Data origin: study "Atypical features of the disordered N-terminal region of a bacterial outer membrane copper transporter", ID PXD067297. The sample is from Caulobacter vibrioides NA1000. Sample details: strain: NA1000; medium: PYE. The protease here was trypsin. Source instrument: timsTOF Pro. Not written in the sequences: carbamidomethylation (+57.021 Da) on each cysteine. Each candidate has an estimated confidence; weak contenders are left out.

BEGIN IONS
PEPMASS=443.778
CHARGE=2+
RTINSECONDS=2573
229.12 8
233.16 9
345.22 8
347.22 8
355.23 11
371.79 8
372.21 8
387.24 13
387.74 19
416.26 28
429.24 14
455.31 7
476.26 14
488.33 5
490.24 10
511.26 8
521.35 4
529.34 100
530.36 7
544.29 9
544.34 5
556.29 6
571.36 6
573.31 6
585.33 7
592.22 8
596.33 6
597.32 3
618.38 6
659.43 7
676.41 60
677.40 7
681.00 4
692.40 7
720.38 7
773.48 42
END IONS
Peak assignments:
m/z 345.22: y_3 +GLR
m/z 416.26: y_4 +A
m/z 529.34: y_5 +I
m/z 676.41: y_6 +F
m/z 773.48: y_7 +P
m/z 387.24: y_7(2+)
m/z 355.23: int(IAGL)
Putative peptide: LPFIAGLR (high, 99%)
Modifications: none
Formula: C43H71N11O9
Calculated mass: 885.5436 Da
Bond coverage: 5 of 7
Protein match: ADP-heptose LPS heptosyltransferase (CCNA_01930, A0A0H3C9G5)
Location: 21-28
Precursor neutral mass: 885.541 Da